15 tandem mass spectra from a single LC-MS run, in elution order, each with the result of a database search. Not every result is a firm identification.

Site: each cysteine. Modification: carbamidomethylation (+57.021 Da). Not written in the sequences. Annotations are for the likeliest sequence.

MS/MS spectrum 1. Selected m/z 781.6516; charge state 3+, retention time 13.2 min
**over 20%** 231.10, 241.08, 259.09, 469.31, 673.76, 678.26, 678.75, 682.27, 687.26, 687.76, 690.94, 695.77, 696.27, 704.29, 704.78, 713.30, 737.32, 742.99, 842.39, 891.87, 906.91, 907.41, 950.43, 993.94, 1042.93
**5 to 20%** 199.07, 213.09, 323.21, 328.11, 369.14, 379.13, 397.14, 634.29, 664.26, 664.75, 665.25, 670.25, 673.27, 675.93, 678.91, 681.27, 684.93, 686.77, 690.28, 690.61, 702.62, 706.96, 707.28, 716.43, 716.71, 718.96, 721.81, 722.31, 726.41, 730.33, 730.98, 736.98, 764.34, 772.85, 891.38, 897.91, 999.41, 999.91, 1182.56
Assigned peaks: 231.10: a2; 241.08: b2-H2O; 259.09: b2; 323.21: internal PPK; 328.11: b3-H2O; 469.31: y4; 726.41: y6; 842.39: y14-H3PO4++; 891.38: y14++; 891.87: y14++ 13C; 906.91: y15-H3PO4++; 907.41: y15-H3PO4++ 13C; 950.43: y16-H3PO4++; 993.94: y17-H3PO4++; 999.41: y16++; 999.91: y16++ 13C; 1042.93: y17++; 1182.56: y10-H3PO4
Interpretation: EESSEDEEKES[+79.9663]EEEQPPKK
Posterior probability: 0.80
Close rivals: another sequence or form, 0.20

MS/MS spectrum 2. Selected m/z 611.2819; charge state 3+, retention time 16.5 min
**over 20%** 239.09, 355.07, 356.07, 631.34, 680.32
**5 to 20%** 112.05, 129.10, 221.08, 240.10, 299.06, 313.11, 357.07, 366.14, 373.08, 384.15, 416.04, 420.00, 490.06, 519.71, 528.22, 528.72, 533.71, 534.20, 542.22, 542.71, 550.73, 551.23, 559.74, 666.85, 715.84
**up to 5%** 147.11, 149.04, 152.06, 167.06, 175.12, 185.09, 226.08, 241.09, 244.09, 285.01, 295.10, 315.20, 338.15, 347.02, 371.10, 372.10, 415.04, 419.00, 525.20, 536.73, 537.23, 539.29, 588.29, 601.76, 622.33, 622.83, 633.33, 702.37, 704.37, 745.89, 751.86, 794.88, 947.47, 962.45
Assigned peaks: 129.10: y1-H2O; 147.11: y1; 226.08: b2-H2O; 244.09: b2; 313.11: b3-H2O; 315.20: y3; 384.15: b4-H2O; 539.29: y11-H3PO4++; 588.29: y11++; 631.34: y13-H3PO4++; 666.85: y14-H3PO4++; 680.32: y13++; 702.37: y15-H3PO4++; 715.84: y14++; 745.89: y16-H3PO4++; 794.88: y16++
Interpretation: ENSAAPSPGRPQSAS[+79.9663]PAK
Posterior probability: 0.75
Close rivals: ENSAAPSPGRPQS[+79.9663]ASPAK, 0.15
Same sequence; the site is what is uncertain.

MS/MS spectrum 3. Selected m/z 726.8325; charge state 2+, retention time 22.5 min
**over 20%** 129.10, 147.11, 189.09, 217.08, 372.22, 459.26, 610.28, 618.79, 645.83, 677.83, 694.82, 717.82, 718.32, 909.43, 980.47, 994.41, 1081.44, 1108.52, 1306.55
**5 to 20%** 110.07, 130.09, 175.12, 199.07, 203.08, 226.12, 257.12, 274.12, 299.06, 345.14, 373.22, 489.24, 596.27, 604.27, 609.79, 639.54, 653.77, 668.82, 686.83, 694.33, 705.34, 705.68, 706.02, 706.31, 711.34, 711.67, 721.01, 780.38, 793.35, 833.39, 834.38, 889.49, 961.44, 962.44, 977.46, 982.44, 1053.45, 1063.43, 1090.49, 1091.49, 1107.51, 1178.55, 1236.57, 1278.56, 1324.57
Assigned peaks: 129.10: y1-H2O; 130.09: y1-NH3; 147.11: y1; 189.09: a2; 199.07: b2-H2O; 217.08: b2; 226.12: internal PQ; 257.12: internal QQ; 345.14: b3; 372.22: y3; 459.26: y4; 596.27: y5; 609.79: y11-H2O++; 610.28: y11-NH3++; 618.79: y11++; 717.82: p-H2O++; 718.32: p-NH3++; 780.38: y7; 909.43: y8; 980.47: y9; 994.41: b9; 1053.45: a10; 1063.43: b10-H2O; 1081.44: b10; 1091.49: y10-NH3; 1108.52: y10; 1236.57: y11; 1278.56: a12; 1306.55: b12
Interpretation: SEQQAEALDSPQK with a sodium ion in place of a proton (+21.982 Da) (unlocalised)
Posterior probability: 0.90

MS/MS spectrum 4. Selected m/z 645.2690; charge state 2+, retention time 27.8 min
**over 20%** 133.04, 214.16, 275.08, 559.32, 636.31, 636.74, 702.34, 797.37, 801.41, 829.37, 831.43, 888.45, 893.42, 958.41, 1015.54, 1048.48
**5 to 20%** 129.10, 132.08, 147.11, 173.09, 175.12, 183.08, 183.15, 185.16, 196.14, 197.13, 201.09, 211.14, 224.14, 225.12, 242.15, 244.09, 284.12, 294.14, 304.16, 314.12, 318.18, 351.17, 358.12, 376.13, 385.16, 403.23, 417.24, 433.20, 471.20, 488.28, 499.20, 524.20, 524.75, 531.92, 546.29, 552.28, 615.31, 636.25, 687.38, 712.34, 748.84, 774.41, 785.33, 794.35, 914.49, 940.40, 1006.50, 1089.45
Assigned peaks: 129.10: y1-H2O; 147.11: y1; 173.09: a2; 183.08: b2-H2O; 201.09: b2; 314.12: b3-H2O; 318.18: y3; 433.20: y4; 546.29: y5; 829.37: y8; 940.40: y9-H2O; 958.41: y9; 1089.45: y10
Interpretation: EAMED[-18.0106]GEIDGNK
Posterior probability: 0.50
Close rivals: EAMEDGE[-18.0106]IDGNK, 0.25; another sequence or form, 0.25
Same sequence; the site is what is uncertain.

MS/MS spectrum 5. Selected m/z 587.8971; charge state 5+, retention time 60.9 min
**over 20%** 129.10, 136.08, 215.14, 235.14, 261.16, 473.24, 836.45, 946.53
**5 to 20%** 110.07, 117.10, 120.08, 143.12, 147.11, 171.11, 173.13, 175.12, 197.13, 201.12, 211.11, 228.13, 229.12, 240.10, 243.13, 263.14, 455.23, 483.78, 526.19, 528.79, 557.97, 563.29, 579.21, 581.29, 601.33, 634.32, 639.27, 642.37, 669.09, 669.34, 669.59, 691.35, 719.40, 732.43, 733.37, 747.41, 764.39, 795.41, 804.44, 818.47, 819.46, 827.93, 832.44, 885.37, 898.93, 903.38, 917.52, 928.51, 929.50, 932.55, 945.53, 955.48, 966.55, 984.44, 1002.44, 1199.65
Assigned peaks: 110.07: imm H; 129.10: y1-H2O; 136.08: imm Y; 147.11: y1; 235.14: a2; 261.16: y2; 263.14: b2; 455.23: y4-H2O; 473.24: y4; 557.97: y14+++; 601.33: y5; 764.39: y6; 827.93: y14-NH3++; 836.45: y14++
Interpretation: YVDSEGHLYTVPIREQGNIYKPN[+0.9840]NK
Posterior probability: 0.85
Close rivals: another sequence or form, 0.15
Monoisotopic mass: 2934.4512 Da
Error: -0.7 ppm

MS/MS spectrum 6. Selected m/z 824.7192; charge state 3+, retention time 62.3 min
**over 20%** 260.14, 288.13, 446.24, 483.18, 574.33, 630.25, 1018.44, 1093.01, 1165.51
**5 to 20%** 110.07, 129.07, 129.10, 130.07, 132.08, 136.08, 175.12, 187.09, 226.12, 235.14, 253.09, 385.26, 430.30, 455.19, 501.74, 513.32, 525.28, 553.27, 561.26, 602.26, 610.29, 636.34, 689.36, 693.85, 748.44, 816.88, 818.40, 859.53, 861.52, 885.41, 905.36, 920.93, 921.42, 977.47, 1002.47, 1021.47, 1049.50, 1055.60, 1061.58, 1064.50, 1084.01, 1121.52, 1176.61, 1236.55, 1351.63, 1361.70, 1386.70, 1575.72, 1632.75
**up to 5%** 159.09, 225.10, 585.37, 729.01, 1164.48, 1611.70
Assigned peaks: 110.07: imm H; 159.09: imm W; 175.12: y1; 260.14: a2; 288.13: b2; 446.24: y4; 501.74: y8-H2O++; 561.26: y9++; 574.33: y5; 689.36: y6; 729.01: y20+++; 816.88: y14++; 818.40: y7; 885.41: y15++; 920.93: y16++; 977.47: y17++; 1002.47: y8-H2O; 1049.50: y19++; 1084.01: y20-H2O++; 1093.01: y20++; 1121.52: y9; 1236.55: y10; 1351.63: b13; 1575.72: y13; 1632.75: y14
Interpretation: TWSGSIAHGPELDTW[+15.9949]EDKPSSR
Posterior probability: 0.75
Close rivals: another sequence or form, 0.25

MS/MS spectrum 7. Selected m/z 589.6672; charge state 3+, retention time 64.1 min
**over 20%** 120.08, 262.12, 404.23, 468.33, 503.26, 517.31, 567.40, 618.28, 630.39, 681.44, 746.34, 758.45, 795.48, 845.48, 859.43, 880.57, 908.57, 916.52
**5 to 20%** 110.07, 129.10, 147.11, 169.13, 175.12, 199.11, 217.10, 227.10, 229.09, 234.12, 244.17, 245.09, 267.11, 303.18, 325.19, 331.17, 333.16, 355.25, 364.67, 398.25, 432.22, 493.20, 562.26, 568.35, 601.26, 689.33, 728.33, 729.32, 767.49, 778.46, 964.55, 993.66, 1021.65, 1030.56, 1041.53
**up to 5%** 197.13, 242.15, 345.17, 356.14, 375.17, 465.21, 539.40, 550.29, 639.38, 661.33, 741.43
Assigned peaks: 120.08: b2-NH3++; 175.12: y1; 229.09: internal NN; 242.15: internal LQ; 355.25: b3; 364.67: y6-H2O++; 398.25: b7++; 432.22: y3; 468.33: b4; 503.26: y4; 539.40: a5; 567.40: b5; 601.26: y5-NH3; 618.28: y5; 681.44: b6; 728.33: y6-H2O; 729.32: y6-NH3; 746.34: y6; 767.49: a7; 778.46: b7-NH3; 795.48: b7; 859.43: y7; 880.57: a8; 908.57: b8; 993.66: a9; 1021.65: b9
Interpretation: RVVLVNNILQN[+0.9840]AQER
Posterior probability: 0.99
Monoisotopic mass: 1765.9799 Da
Error: -0.1 ppm

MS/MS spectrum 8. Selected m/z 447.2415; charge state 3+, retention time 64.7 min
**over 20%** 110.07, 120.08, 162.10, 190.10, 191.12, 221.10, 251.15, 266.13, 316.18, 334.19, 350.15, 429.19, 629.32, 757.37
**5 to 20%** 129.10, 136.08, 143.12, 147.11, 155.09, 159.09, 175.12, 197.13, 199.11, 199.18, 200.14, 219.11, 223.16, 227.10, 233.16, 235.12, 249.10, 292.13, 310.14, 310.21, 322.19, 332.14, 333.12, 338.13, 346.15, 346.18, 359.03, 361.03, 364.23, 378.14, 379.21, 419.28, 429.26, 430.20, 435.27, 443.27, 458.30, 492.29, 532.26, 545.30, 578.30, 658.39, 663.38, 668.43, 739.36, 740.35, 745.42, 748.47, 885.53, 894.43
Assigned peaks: 110.07: imm H; 120.08: imm F; 159.09: imm W; 175.12: y1; 191.12: a2; 219.11: b2; 346.18: y3; 364.23: internal LLH; 379.21: internal LHQ; 492.29: internal LLHQ; 532.26: y4; 629.32: y5; 740.35: y6-NH3; 757.37: y6; 894.43: y7
Interpretation: AFLLHQPWNGR as its M+1 isotope
Posterior probability: 0.99
Monoisotopic mass: 1337.6993 Da

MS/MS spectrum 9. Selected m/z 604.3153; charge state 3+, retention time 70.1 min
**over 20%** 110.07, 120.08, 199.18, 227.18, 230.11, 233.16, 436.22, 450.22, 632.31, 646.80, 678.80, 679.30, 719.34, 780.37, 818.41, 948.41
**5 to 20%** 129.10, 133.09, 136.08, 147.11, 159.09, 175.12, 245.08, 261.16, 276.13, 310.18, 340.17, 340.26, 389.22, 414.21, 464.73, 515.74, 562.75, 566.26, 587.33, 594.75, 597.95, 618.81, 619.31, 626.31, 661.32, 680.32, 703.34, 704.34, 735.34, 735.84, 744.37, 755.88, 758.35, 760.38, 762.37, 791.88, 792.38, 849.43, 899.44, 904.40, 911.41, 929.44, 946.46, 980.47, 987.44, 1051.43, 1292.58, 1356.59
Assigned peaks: 110.07: imm H; 129.10: y1-H2O; 136.08: imm Y; 147.11: y1; 199.18: a2; 227.18: b2; 310.18: y2; 340.26: b3; 562.75: y9-CH4SO++; 594.75: y9++; 626.31: y5; 646.80: y11-CH4SO++; 678.80: y11++; 679.30: y11++ 13C; 703.34: y12-CH4SO++; 735.34: y12++; 735.84: y12++ 13C; 791.88: y13++; 792.38: y13++ 13C; 904.40: y7; 987.44: y8-CH4SO; 1051.43: y8; 1292.58: y11-CH4SO; 1356.59: y11
Interpretation: LILLPAHM[+15.9949]YDTTNYK as its M+2 isotope
Posterior probability: 0.99
Monoisotopic mass: 1807.9179 Da

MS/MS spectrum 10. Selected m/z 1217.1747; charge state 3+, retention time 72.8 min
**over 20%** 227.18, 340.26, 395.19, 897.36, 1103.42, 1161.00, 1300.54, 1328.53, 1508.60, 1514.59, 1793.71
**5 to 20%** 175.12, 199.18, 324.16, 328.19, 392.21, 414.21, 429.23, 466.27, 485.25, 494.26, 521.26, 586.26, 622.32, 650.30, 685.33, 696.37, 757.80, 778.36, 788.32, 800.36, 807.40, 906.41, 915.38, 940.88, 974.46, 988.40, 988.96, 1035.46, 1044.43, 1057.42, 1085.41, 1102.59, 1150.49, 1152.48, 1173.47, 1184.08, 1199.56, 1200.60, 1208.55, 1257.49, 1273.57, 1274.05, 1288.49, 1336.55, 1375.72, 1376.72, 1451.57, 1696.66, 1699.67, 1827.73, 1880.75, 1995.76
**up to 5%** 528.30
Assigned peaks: 175.12: y1; 324.16: internal PPE; 395.19: internal APPE; 414.21: b4; 485.25: y3; 494.26: internal PPEAV; 586.26: b6; 685.33: y5; 757.80: y12++; 788.32: b8; 800.36: y6; 915.38: y7; 988.40: b10; 1044.43: y8; 1085.41: b11-H2O; 1103.42: b11; 1152.48: y21-NH3++; 1161.00: y21++; 1173.47: y9; 1257.49: b13; 1288.49: y10; 1300.54: a14; 1328.53: b14; 1514.59: y12; 1699.67: y14; 1827.73: y16
Interpretation: ARADGDSDAEDPGAPPEAVGAGQPEDEEDDAEYFR as its M+1 isotope
Posterior probability: 0.99
Monoisotopic mass: 3647.5044 Da

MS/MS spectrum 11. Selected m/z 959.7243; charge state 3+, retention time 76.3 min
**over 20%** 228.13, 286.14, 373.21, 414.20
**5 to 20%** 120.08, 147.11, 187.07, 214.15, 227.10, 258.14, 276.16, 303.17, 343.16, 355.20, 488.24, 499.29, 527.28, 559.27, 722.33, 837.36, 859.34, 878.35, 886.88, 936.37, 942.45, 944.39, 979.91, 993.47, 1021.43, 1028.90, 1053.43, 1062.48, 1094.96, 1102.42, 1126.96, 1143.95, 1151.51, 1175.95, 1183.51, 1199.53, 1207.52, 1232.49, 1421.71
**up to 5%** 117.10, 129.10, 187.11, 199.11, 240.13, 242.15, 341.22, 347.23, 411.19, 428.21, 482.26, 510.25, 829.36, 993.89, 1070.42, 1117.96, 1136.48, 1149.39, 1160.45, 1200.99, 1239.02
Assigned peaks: 120.08: imm F; 129.10: y1-H2O; 147.11: y1; 187.07: b2; 187.11: y3++; 199.11: internal PE-CO; 214.15: internal QL-CO; 227.10: internal PE; 228.13: internal VQ; 242.15: internal QL; 258.14: a3; 276.16: y2; 286.14: b3; 341.22: internal VQL; 343.16: internal DVQ; 355.20: y3-H2O; 373.21: y3; 414.20: b4; 488.24: y4; 499.29: a5; 510.25: b5-NH3; 527.28: b5; 559.27: y5; 722.33: y6; 829.36: y15-H3PO4++; 837.36: y7; 878.35: y15++; 886.88: y16-H3PO4++; 944.39: y17-H3PO4++; 979.91: y18-H3PO4++; 1028.90: y18++; 1053.43: y19-H3PO4++; 1070.42: y19-CH4SO++; 1102.42: y19++; 1126.96: y20-H3PO4++; 1143.95: y20-CH4SO++; 1160.45: y10; 1175.95: y20++; 1183.51: y21-H3PO4++; 1199.53: y11-H3PO4; 1232.49: y21++
Interpretation: ADVQLFM[+15.9949]ADDAYSHHS[+79.9663]GVDYADPEK
Posterior probability: 0.98
Monoisotopic mass: 2876.1637 Da
Error: -4.4 ppm

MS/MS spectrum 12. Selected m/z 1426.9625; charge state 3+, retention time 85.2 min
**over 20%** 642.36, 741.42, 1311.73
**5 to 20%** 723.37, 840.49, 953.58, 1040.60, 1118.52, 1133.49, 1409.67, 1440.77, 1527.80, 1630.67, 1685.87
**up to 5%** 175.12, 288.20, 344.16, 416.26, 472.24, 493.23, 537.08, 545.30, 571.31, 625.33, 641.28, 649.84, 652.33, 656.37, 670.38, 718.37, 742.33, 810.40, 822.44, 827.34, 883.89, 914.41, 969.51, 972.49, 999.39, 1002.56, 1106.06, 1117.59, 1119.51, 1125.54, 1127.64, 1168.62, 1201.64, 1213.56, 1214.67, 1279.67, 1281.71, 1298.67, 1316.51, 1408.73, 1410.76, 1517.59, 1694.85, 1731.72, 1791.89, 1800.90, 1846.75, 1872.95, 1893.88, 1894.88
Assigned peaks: 175.12: y1; 288.20: y2; 416.26: y3; 472.24: internal PSSSL; 545.30: y4; 571.31: internal PSSSLV; 625.33: y5-NH3; 642.36: y5; 656.37: y12++; 741.42: y6; 827.34: b7; 840.49: y7; 953.58: y8; 999.39: b9; 1040.60: y9; 1127.64: y10; 1214.67: y11; 1311.73: y12; 1316.51: b12; 1440.77: y13; 1517.59: b14; 1527.80: y14; 1630.67: b15; 1685.87: y16; 1731.72: b16; 1800.90: y17; 1846.75: b17
Interpretation: GQDQNFHGDSTESNITN[+0.9840]GDCVEADGTSEPSSSLVVPEQLR as its M+1 isotope
Posterior probability: 0.85
Close rivals: another sequence or form, 0.15
Monoisotopic mass: 4276.8575 Da

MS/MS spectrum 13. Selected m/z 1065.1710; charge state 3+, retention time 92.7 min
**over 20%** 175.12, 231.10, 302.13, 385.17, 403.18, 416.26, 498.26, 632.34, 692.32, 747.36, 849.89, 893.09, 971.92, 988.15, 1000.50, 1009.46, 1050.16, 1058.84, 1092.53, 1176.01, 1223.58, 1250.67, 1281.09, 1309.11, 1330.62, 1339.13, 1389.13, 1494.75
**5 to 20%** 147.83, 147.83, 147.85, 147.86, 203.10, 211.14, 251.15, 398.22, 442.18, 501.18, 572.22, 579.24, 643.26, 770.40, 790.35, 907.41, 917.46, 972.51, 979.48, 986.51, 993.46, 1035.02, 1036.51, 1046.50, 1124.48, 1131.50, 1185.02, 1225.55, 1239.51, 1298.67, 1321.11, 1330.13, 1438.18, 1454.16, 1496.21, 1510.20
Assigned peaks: 175.12: y1; 203.10: a2; 211.14: internal IP; 231.10: b2; 302.13: b3; 385.17: b4-H2O; 403.18: b4; 416.26: y3; 498.26: b5-H2O; 632.34: y5; 747.36: y6; 849.89: y14++; 907.41: y15++; 971.92: y16++; 988.15: y26+++; 1009.46: y8; 1035.02: b19++; 1058.84: p-H2O+++; 1092.53: b20++; 1124.48: y9; 1176.01: y20-NH3++; 1223.58: b22++; 1225.55: y21-NH3++; 1239.51: y10; 1250.67: b12; 1281.09: b23++; 1330.13: y23-H2O++; 1330.62: y23-NH3++; 1339.13: y23++; 1389.13: b25++; 1494.75: b14
Interpretation: TEATIPLVPGRDEDFVGRDDFDDTDQLR as its M+1 isotope
Posterior probability: 0.99
Monoisotopic mass: 3191.5007 Da

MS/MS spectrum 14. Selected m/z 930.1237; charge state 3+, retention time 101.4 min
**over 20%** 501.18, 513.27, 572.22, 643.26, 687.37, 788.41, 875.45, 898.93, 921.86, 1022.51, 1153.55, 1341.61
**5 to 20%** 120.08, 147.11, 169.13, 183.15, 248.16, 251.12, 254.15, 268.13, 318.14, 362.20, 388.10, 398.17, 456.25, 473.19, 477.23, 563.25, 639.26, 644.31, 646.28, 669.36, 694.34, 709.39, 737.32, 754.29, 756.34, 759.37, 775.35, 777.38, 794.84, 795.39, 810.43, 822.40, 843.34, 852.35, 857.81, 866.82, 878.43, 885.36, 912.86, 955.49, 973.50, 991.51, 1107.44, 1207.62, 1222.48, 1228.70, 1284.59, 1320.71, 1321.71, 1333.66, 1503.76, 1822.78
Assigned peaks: 120.08: imm F; 147.11: y1; 248.16: y2; 254.15: b3-H2O; 362.20: y3; 456.25: internal PSTGL; 477.23: y4; 513.27: internal PSTGLG; 669.36: y6-H2O; 687.37: y6; 694.34: b7; 777.38: b8-H2O; 788.41: y7; 795.39: b8; 875.45: y8; 898.93: y17++; 973.50: b10-H2O; 991.51: b10; 1022.51: y9; 1153.55: y10; 1284.59: y11; 1333.66: b14; 1341.61: y12; 1503.76: b16
Interpretation: ISASSTFTPVPSTGLGMMFSTPIDNTK as its M+1 isotope
Posterior probability: 0.99
Monoisotopic mass: 2786.3507 Da

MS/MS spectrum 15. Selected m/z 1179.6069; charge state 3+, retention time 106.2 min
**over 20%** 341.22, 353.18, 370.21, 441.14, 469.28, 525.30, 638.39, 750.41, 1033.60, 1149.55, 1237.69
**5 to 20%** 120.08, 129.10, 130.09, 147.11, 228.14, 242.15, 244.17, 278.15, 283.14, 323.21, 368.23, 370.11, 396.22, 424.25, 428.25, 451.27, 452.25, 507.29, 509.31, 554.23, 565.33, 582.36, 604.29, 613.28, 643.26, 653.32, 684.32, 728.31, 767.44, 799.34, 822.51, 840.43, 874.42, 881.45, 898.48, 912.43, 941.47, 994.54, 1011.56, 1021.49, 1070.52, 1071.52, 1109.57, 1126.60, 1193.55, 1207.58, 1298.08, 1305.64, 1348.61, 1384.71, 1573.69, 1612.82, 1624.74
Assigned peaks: 120.08: imm F; 129.10: y1-H2O; 130.09: y1-NH3; 147.11: y1; 228.14: internal QV; 242.15: b2; 244.17: y2; 283.14: internal PNA; 323.21: y3-H2O; 341.22: y3; 353.18: b3-NH3; 370.21: b3; 396.22: internal PNAI; 428.25: y4; 451.27: b4-H2O; 452.25: b4-NH3; 469.28: b4; 507.29: y5-H2O; 509.31: internal PNAIL; 525.30: y5; 565.33: b5-NH3; 582.36: b5; 613.28: internal PDGTLE; 638.39: y6; 750.41: b7-NH3; 767.44: b7; 822.51: y8; 881.45: b8-NH3; 898.48: b8; 994.54: b9-NH3; 1011.56: b9; 1033.60: y10; 1109.57: b10-NH3; 1126.60: b10; 1237.69: y12; 1612.82: y15
Interpretation: QLQVINAMIDPDGTLEALNNM[+15.9949]GFPNAILPSPPK as its M+2 isotope
Posterior probability: 0.98
Monoisotopic mass: 3533.7898 Da

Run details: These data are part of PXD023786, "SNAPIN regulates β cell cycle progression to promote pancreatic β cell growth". The sample was sourced from Mus musculus. The sample: strain: Min6; material: pancreatic beta cell line cells; treatment: anti-Flag pull-down; extract: Flag immunoprecipitation eluate. Protease used: trypsin. MS2 spectra: HCD, acquired on Orbitrap Fusion Lumos.